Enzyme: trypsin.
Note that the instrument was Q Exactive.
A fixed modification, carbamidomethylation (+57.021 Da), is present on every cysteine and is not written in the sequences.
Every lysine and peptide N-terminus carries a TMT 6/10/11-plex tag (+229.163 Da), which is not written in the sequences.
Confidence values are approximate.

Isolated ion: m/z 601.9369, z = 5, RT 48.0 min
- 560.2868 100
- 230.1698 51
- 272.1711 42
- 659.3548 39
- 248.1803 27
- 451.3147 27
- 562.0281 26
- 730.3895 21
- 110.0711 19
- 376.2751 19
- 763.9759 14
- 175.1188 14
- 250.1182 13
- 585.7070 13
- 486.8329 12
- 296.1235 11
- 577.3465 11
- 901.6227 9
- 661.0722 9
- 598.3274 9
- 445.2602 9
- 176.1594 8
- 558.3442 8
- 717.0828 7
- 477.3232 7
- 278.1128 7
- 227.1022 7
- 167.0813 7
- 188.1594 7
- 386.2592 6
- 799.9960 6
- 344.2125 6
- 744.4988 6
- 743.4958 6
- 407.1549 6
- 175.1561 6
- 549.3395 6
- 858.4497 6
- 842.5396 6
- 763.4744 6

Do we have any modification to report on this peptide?
Yes. Present: phosphorylation on S7.

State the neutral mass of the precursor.
The calculation (m/z − 1.00728) × 5 returns 3004.648 Da.

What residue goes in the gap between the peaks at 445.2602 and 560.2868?
The peaks are 115.0266 apart, matching aspartate (D) with residue mass 115.0269.

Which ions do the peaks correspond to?
376.2751 y1, 901.6227 y4, 451.3147 y4²⁺, 486.8329 y5²⁺, 842.5396 y9²⁺, 562.0281 y9³⁺, 585.7070 y10³⁺, 661.0722 y12³⁺, 344.2125 b1, 445.2602 b2, 560.2868 b3, 659.3548 b4, 730.3895 b5, 858.4497 b6, 598.3274 parent-H2O⁵⁺, 227.1022 internal-PE, 230.1698 tag ion

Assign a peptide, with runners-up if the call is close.
NTDVAQS[Phospho]PEAPKQEAPAKK
Probability: 0.99